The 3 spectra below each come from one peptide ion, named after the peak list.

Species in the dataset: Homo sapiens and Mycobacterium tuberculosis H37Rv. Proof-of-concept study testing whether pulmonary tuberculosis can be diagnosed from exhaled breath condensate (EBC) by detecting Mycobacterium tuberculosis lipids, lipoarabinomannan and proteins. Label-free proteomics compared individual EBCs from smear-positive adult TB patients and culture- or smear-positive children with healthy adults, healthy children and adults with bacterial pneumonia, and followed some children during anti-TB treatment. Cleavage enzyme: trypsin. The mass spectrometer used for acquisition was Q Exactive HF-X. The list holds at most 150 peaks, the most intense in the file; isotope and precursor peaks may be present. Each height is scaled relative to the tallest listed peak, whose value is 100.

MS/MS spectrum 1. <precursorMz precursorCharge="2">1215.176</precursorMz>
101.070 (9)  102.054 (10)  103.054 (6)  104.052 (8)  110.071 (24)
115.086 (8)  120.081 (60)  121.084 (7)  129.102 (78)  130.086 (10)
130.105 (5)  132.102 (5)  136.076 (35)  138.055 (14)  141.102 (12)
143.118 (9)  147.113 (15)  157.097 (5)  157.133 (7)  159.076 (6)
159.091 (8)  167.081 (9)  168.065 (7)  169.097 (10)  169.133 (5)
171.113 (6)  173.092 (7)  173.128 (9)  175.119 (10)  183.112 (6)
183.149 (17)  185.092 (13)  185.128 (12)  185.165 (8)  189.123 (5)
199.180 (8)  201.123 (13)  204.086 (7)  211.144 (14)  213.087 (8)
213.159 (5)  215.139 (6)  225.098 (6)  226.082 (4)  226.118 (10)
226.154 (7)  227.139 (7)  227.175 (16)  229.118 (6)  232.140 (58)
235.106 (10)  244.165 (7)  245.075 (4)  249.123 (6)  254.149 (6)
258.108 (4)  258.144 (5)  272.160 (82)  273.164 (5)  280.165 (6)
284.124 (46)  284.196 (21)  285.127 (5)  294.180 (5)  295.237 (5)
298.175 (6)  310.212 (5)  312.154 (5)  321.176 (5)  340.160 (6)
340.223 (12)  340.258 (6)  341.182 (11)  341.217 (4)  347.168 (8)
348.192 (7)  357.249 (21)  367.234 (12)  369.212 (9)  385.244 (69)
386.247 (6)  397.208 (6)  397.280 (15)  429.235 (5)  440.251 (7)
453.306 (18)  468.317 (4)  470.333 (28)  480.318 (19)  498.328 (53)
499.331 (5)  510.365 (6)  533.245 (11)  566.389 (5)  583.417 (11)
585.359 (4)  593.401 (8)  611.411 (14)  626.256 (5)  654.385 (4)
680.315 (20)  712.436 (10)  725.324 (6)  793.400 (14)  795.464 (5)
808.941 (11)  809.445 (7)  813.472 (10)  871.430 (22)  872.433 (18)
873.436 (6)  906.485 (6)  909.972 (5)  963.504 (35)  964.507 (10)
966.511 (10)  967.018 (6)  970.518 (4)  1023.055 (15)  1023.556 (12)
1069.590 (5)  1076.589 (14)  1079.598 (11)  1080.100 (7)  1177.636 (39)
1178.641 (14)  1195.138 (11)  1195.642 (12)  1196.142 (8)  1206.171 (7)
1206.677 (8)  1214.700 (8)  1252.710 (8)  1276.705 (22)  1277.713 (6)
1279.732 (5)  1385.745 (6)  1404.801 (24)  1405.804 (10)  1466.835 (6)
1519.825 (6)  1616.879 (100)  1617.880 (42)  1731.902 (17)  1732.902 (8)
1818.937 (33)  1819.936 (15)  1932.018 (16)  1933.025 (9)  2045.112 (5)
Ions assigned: y1 +R = 175.119; y2 +G = 232.140; y3 +D = 347.168; y4 +W = 533.245; y5 +F = 680.315; y6 +L = 793.400; y7 +L = 906.485; y8 +G = 963.504; y9 +I = 1076.589; y10 +T = 1177.636; y11 +V = 1276.705; y12 +K = 1404.801; y13 +D = 1519.825; y14 +P = 1616.879; y14 2+ = 808.941; y15 +D = 1731.902; y16 +S = 1818.937; y16 2+ = 909.972; y17 +L = 1932.018; y17 2+ = 966.511; y18 +L = 2045.112; y18 2+ = 1023.055; y19 2+ +L = 1079.598; b2 +TG = 159.076; b3 +L = 272.160; b4 +L = 385.244; b5 +L = 498.328; b6 +L = 611.411; b8 +SD = 813.472; b12 = 1252.710; b14 +TI = 1466.835; b3-H2O = 254.149; b4-H2O = 367.234; b5-H2O = 480.318; b6-H2O = 593.401; b8-H2O = 795.464; a3 = 244.165; a4 = 357.249; a5 = 470.333; a6 = 583.417; precursor-H2O 2+ = 1206.171; internal GL-CO = 143.118; internal GL = 171.113; internal LS-CO = 173.128; internal LS-H2O = 183.112; internal DP-CO = 185.092; internal LL-CO = 199.180; internal LS = 201.123; internal DP = 213.087; internal TI = 215.139; internal LL = 227.175; internal GLL = 284.196; internal LLL = 340.258; internal PDK = 341.182; internal GLLL = 397.280; internal LLSD = 429.235; internal PDKV = 440.251; internal PDKVTI = 654.385; immonium F = 120.081; immonium W = 159.091; immonium F M+1 = 121.084; b3 M+1 = 273.164; b4 M+1 = 386.247; b5 M+1 = 499.331; y14 2+ M+1 = 809.445; y8 M+1 = 964.507; y17 2+ M+1 = 967.018; y18 2+ M+1 = 1023.556; y19 2+ M+1 = 1080.100; y10 M+1 = 1178.641; precursor-H2O 2+ M+1 = 1206.677; y11 M+1 = 1277.713; y12 M+1 = 1405.804; y14 M+1 = 1617.880; y15 M+1 = 1732.902; y16 M+1 = 1819.936; y17 M+1 = 1933.025
Matches: {"TGLLLLSDPDKVTIGLLFWDGR": "99%"}
Mods: none; Calculated mass: 2428.3366 Da; Backbone bonds with an ion: 20 of 21

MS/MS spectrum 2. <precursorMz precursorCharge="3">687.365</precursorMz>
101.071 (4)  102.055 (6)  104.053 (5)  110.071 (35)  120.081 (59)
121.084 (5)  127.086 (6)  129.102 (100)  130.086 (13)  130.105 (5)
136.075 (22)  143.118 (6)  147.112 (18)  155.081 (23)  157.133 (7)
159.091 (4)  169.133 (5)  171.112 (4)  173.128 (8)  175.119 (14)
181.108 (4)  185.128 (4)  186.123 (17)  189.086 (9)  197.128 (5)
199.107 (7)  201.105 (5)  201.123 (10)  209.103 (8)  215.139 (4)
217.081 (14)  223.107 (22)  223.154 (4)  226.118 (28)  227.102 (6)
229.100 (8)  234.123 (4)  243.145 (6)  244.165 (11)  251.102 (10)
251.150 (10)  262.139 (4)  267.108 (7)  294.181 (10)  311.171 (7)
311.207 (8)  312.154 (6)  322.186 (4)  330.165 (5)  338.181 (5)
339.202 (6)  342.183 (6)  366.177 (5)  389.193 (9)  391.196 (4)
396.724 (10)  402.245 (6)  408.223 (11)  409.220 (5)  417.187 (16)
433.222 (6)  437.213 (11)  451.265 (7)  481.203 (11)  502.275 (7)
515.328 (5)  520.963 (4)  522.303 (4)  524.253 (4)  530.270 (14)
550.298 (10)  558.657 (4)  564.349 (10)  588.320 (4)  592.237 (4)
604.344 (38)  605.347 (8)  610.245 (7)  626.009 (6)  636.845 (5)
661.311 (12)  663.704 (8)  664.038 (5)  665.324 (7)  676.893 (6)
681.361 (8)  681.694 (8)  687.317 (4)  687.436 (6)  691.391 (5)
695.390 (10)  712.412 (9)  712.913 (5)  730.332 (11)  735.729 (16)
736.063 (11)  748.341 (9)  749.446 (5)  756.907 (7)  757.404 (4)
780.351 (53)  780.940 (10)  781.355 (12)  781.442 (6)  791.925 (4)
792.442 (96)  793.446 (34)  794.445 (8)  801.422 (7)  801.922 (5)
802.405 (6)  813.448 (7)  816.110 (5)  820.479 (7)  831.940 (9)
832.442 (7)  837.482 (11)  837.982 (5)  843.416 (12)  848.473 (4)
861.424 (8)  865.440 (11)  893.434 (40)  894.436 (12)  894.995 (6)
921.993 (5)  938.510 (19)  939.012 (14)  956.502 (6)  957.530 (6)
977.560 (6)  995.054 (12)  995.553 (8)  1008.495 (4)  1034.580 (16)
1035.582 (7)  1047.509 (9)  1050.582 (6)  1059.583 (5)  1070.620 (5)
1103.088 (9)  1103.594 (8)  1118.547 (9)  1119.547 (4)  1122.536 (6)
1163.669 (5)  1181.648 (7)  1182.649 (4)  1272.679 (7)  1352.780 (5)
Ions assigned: y1 +R = 175.119; y2 +Y = 338.181; y3 +I = 451.265; y4 +I = 564.349; y5 +M = 695.390; y6 +P = 792.442; y6 2+ = 396.724; y8 +GK = 977.560; y9 +G = 1034.580; y10 +F = 1181.648; y12 2+ +SL = 691.391; y13 2+ +M = 756.907; y14 2+ +L = 813.448; y15 3+ +H = 588.320; b2 +EP = 227.102; b4-H2O = 417.187; b5-H2O = 530.270; b6-H2O = 661.311; b7-H2O = 748.341; b8-H2O = 861.424; b9-H2O = 1008.495; b11-H2O = 1122.536; a1 = 102.055; a2 = 199.107; precursor-H2O 3+ = 681.361; internal GGK = 243.145; internal AHL = 322.186; internal PMI = 342.183; immonium M = 104.053; immonium H = 110.071; immonium F = 120.081; immonium Y = 136.075; immonium F M+1 = 121.084; precursor-H2O 3+ M+1 = 681.694; y13 2+ M+1 = 757.404; y6 M+1 = 793.446; y6 M+2 = 794.445; y9 M+1 = 1035.582; y10 M+1 = 1182.649
Matches: {"EPAHLMSLFGGKPMIIYR": "99%"}
Mods: none; Calculated mass: 2059.0747 Da; Backbone bonds with an ion: 14 of 17
Likely also present: AVEHLDDLPGALSELSDLHAHKLRVDPVNFK (5+, m/z 687.96): y1 = 147.112; b2 = 171.112; y2 = 294.181; y3 = 408.223; b4 = 437.213; b5 = 550.298; y5 = 604.344; b6 = 665.324; b7 = 780.351; b8 = 893.434; b10 = 1047.509; b11 = 1118.547; y11 = 1352.780

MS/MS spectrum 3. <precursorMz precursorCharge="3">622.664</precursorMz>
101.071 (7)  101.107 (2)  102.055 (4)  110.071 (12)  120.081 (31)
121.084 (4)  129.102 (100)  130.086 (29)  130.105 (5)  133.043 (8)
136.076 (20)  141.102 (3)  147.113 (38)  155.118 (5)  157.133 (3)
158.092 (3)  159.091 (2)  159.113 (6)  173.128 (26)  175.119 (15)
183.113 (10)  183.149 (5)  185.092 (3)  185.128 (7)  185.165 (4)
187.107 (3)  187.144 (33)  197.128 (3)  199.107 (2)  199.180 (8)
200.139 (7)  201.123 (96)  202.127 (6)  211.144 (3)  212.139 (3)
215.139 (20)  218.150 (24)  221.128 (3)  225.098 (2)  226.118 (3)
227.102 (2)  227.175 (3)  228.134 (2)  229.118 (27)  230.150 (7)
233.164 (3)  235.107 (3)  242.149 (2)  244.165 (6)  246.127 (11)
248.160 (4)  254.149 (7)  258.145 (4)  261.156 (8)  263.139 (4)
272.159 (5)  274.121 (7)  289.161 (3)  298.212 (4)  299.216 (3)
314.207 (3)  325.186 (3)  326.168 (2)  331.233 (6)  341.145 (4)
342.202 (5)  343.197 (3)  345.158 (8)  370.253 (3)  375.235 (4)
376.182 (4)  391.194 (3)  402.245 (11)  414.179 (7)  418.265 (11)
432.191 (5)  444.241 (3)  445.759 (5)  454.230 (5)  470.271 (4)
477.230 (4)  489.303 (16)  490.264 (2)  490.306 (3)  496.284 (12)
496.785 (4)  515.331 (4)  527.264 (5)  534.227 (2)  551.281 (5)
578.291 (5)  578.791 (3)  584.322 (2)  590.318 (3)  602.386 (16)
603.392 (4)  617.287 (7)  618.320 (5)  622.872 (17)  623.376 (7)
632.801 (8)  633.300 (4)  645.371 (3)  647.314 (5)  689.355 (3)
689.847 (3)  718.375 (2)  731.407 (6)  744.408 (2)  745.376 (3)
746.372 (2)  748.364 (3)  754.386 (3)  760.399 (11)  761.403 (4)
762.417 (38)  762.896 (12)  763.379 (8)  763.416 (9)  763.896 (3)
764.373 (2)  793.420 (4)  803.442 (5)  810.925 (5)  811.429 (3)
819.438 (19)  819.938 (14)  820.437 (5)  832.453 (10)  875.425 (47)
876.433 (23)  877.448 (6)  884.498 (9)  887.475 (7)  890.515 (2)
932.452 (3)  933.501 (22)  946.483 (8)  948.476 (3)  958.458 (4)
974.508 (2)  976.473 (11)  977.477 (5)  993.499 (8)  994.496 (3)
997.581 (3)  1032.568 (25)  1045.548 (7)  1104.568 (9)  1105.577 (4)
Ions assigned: y1 +K = 147.113; y2 +A = 218.150; y3 +I = 331.233; y4 +S = 418.265; y5 +A = 489.303; y6 +L = 602.386; y7 +C(+57.02) = 762.417; y8 +K = 890.515; y8 2+ = 445.759; y9 2+ +T = 496.284; y13 2+ = 762.896; y14 2+ +L = 819.438; y15 3+ +L = 584.322; b2 +DL = 229.118; b3 +L = 342.202; b5 +FR = 645.371; b6 +D = 760.399; b7 +D = 875.425; b8 +T = 976.473; b9 +K = 1104.568; b10 2+ +C(+57.02) = 632.801; y1-H2O = 129.102; y1-NH3 = 130.086; y2-H2O = 200.139; y7-H2O = 744.408; y13-NH3 2+ = 754.386; y14-NH3 2+ = 810.925; b8-H2O = 958.458; a2 = 201.123; a3 = 314.207; a8 = 948.476; internal LA-CO = 157.133; internal LA = 185.128; internal LL-CO = 199.180; internal TK-H2O = 212.139; internal LL = 227.175; internal TK = 230.150; internal C(+57.02)L-CO = 246.127; internal LAS-H2O = 254.149; internal LAS = 272.159; internal C(+57.02)L = 274.121; internal ASIA = 343.197; internal C(+57.02)LA = 345.158; internal C(+57.02)LAS = 432.191; internal FRDD = 534.227; immonium K = 101.107; immonium F = 120.081; immonium C(cam) = 133.043; immonium F M+1 = 121.084; y1-H2O M+1 = 130.105; a2 M+1 = 202.127; y5 M+1 = 490.306; y9 2+ M+1 = 496.785; y6 M+1 = 603.392; b10 2+ M+1 = 633.300; b6 M+1 = 761.403; y7 M+1 = 763.416; y14-NH3 2+ M+1 = 811.429; y14 2+ M+1 = 819.938; y14 2+ M+2 = 820.437; b7 M+1 = 876.433; b8 M+1 = 977.477; b9 M+1 = 1105.577
Matches: {"DLLFRDDTKC(+57.02)LASIAK": "99%"}
Mods: carbamidomethylation on C10; Calculated mass: 1864.9717 Da; Backbone bonds with an ion: 14 of 15